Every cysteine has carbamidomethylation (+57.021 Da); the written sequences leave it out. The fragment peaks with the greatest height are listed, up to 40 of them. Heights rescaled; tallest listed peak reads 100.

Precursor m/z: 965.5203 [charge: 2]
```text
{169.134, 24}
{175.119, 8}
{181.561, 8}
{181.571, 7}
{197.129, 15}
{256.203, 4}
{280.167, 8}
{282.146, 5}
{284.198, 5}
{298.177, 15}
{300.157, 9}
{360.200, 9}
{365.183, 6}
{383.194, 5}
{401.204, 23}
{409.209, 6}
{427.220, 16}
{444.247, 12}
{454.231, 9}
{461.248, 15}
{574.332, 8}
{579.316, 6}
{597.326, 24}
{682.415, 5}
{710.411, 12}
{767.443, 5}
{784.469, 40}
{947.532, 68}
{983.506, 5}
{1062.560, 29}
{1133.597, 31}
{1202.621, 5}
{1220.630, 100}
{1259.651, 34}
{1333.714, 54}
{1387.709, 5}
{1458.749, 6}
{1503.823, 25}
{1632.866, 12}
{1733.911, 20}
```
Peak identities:
169.134  a2+
175.119  y1+
197.129  b2+
256.203  K[Acetyl]L-CO internal
280.167  b3-H2O+
282.146  EK[Acetyl]-H2O internal
284.198  K[Acetyl]L internal
298.177  b3+
300.157  EK[Acetyl] internal
360.200  y3+
383.194  TEK[Acetyl]-H2O internal
401.204  TEK[Acetyl] internal
409.209  b4-H2O+
427.220  b4+
461.248  y4+
574.332  y5+
579.316  b5-H2O+
597.326  b5+
682.415  a6+
710.411  b6+
767.443  y7-NH3+
784.469  y7+
947.532  y8+
983.506  b9+
1062.560  y9+
1133.597  y10+
1202.621  y11-H2O+
1220.630  y11+
1333.714  y12+
1503.823  y13+
1632.866  y14+
1733.911  y15+
Peptide matches:
* PVTEK[Acetyl]LSADYPLLTGQR, probability 0.99
PTMs: acetylation on K5
Elemental formula: C86H140N22O28
Monoisotopic mass: 1929.0207 Da
Intensity explained: 88%
Cleavages seen: 13 of 16
Species: Saccharomyces cerevisiae
Precursor neutral mass: 1929.026 Da
Order not fixed by the main ion series: P1-V2, P11-L12, G15-Q16

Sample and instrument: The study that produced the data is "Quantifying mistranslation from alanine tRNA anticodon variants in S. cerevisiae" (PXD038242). The sample analysed here came from Saccharomyces cerevisiae. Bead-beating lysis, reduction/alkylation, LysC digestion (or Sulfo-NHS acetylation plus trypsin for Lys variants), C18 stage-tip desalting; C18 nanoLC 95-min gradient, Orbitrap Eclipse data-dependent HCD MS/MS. Digestion protease: trypsin. The measurements used Orbitrap Eclipse as the mass spectrometer and HCD for fragmentation.